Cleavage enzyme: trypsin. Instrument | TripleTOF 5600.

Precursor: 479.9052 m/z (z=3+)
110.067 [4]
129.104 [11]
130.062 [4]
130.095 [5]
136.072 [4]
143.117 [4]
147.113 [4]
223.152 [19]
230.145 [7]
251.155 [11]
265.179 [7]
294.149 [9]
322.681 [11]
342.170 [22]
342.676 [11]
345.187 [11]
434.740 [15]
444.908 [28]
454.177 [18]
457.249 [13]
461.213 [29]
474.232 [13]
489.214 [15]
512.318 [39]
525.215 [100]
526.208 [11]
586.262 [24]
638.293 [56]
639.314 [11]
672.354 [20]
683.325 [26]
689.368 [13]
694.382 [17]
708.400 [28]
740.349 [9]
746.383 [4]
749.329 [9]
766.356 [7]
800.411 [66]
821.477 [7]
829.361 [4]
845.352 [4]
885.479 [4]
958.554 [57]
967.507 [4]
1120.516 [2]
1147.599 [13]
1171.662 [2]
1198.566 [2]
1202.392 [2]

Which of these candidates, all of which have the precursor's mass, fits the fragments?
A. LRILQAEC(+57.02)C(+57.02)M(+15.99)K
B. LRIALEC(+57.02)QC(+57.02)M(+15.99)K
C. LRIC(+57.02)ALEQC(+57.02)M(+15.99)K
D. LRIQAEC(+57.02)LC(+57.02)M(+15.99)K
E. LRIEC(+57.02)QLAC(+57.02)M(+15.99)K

The answer is LRIEC(+57.02)QLAC(+57.02)M(+15.99)K, option E. b and y ions matched: 3 for A, 3 for B, 3 for C, 3 for D and 10 for E.

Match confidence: firm, 99%
Labelled peaks:
  147.113 y1
  294.149 y2
  454.177 y3
  525.215 y4
  638.293 y5
  766.356 y6
  512.318 b4
  672.354 b5
  800.411 b6
  457.249 b7++
  461.213 y4-CH4SO
  749.329 y6-NH3
  967.507 b8-NH3
  474.232 precursor-NH3+++